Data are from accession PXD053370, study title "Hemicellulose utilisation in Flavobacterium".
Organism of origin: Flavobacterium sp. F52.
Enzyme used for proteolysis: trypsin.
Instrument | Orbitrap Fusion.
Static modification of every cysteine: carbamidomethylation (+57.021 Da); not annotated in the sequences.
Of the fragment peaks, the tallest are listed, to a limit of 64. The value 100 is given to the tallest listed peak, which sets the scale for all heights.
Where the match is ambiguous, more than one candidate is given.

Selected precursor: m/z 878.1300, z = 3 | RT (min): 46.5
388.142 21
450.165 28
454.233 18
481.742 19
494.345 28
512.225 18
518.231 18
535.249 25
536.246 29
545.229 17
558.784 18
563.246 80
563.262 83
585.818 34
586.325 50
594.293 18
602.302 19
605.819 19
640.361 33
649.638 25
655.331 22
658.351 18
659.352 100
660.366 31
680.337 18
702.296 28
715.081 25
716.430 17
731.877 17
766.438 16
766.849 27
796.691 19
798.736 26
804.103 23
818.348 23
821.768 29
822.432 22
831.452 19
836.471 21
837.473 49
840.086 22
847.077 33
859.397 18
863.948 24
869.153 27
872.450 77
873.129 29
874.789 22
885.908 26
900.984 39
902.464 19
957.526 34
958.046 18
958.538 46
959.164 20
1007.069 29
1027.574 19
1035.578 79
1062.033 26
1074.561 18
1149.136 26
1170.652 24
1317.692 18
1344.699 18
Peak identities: 450.165 [b4], 535.249 [a5], 545.229 [b5-H2O], 563.246 [b5], 585.818 [y10(2+)], 586.325 [y5-NH3], 659.352 [y11(2+)], 702.296 [b7-NH3], 716.430 [y6], 831.452 [y7], 836.471 [y14(2+)], 872.450 [prec-NH3(3+)], 900.984 [y15(2+)], 957.526 [y16(2+)], 1007.069 [y17(2+)], 1035.578 [y18(2+)], 1149.136 [y20(2+)], 1170.652 [y10], 1317.692 [y11]
ID: GN[Deamidated]YNLGVLEQIIFPEIDIDKVNK
P(correct): 85%
Next best: GNYN[Deamidated]LGVLEQIIFPEIDIDKVNK, 10%
The doubt is over which residue is modified.
Modifications: deamidation on N2; Formula: C120H190N28O38; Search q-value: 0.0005; Measured neutral mass: 2631.368 Da